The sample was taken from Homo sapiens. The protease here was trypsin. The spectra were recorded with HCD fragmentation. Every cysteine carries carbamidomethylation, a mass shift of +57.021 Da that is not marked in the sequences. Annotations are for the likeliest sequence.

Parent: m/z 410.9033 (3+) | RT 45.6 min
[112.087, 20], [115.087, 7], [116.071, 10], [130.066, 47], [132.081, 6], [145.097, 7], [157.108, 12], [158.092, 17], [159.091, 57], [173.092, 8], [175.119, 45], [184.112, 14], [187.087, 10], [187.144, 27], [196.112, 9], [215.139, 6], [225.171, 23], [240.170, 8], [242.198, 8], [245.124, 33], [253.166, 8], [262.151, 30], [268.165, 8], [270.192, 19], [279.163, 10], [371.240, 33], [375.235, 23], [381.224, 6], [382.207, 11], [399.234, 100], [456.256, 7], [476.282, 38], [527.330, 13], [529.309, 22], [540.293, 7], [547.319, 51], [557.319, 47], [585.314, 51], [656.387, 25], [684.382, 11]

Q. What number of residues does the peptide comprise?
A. Its length is 10 residues.

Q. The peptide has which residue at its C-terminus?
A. Arginine [R].

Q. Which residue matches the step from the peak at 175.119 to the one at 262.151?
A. The spacing comes out at 87.032. That corresponds to serine (S), residue mass 87.032.

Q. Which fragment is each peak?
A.
- 112.087: R-NH3 immonium
- 157.108: y1-H2O
- 158.092: y1-NH3
- 159.091: W immonium
- 175.119: y1
- 242.198: a2
- 245.124: y2-NH3
- 253.166: b2-NH3
- 262.151: y2
- 270.192: b2
- 371.240: a3
- 381.224: b3-H2O
- 382.207: b3-NH3
- 399.234: b3
- 557.319: a4
- 585.314: b4

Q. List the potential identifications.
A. RIEWLSLASR
Estimated probability: 0.95

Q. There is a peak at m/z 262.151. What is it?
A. The ion observed at m/z 262.151 is y2. It represents the last 2 residues (SR), charge 1+.